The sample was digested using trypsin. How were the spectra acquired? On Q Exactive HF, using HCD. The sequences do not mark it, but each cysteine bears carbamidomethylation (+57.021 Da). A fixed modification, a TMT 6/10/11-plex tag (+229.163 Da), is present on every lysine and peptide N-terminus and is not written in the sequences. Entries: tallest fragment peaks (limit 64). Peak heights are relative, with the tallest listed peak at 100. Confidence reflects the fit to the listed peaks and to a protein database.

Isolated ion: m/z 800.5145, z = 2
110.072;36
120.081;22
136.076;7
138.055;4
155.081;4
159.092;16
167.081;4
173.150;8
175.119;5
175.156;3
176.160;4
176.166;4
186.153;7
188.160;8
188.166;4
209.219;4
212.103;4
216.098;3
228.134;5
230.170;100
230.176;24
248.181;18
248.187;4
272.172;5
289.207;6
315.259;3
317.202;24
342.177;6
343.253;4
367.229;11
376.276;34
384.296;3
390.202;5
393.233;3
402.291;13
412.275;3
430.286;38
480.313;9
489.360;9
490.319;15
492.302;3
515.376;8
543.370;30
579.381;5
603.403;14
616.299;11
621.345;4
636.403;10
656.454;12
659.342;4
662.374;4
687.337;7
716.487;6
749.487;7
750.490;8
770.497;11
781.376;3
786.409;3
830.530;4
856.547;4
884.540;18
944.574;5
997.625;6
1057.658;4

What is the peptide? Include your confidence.
SLILNNIINK [high, 99%]

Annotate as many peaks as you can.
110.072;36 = n/a
120.081;22 = n/a
136.076;7 = n/a
138.055;4 = n/a
155.081;4 = n/a
159.092;16 = n/a
167.081;4 = n/a
173.150;8 = n/a
175.119;5 = n/a
175.156;3 = n/a
176.160;4 = n/a
176.166;4 = n/a
186.153;7 = n/a
188.160;8 = n/a
188.166;4 = n/a
209.219;4 = n/a
212.103;4 = n/a
216.098;3 = n/a
228.134;5 = n/a
230.170;100 = tag ion
230.176;24 = n/a
248.181;18 = n/a
248.187;4 = n/a
272.172;5 = n/a
289.207;6 = a1
315.259;3 = n/a
317.202;24 = b1
342.177;6 = internal LNN
343.253;4 = n/a
367.229;11 = n/a
376.276;34 = y1
384.296;3 = n/a
390.202;5 = n/a
393.233;3 = n/a
402.291;13 = a2
412.275;3 = b2-18
430.286;38 = b2
480.313;9 = n/a
489.360;9 = n/a
490.319;15 = y2
492.302;3 = n/a
515.376;8 = a3
543.370;30 = b3
579.381;5 = n/a
603.403;14 = y3
616.299;11 = n/a
621.345;4 = n/a
636.403;10 = n/a
656.454;12 = b4
659.342;4 = n/a
662.374;4 = n/a
687.337;7 = n/a
716.487;6 = y4
749.487;7 = n/a
750.490;8 = n/a
770.497;11 = b5
781.376;3 = n/a
786.409;3 = n/a
830.530;4 = y5
856.547;4 = a6
884.540;18 = b6
944.574;5 = y6
997.625;6 = b7
1057.658;4 = y7

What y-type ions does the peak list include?
y1, y2, y3, y4, y5, y6 and y7.